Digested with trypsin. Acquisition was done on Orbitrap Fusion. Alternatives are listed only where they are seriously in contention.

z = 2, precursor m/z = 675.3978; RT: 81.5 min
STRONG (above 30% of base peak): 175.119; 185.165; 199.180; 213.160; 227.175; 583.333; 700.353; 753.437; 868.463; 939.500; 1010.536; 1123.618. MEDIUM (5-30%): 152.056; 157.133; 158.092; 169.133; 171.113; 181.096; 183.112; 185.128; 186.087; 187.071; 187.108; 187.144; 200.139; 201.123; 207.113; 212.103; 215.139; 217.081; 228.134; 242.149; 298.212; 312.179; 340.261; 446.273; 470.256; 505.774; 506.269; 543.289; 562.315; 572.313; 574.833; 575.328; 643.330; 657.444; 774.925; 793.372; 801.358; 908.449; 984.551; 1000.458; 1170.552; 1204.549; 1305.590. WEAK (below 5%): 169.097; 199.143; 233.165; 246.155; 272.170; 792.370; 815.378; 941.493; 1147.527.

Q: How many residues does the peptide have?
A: 13 residues in total.

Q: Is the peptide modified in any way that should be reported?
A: No modification to report.

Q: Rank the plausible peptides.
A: LLIAADGIHSALR 0.99

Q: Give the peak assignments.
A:
mz,ion
157.133,internal IA-CO
158.092,y1-NH3+
171.113,internal GI
175.119,y1+
185.128,internal IA
187.071,internal AD
199.180,a2+
227.175,b2+
298.212,internal LIA
340.261,b3+
446.273,y4+
470.256,y9++
505.774,y10++
562.315,y11++
583.333,y5+
753.437,y7+
868.463,y8+
939.500,y9+
1010.536,y10+
1123.618,y11+

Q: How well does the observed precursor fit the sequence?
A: Expected m/z 675.3986; deviation -1.2 ppm.

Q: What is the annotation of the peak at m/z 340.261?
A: Assignment for m/z 340.261: b3+, i.e. the first 3 residues (LLI), charge 1+.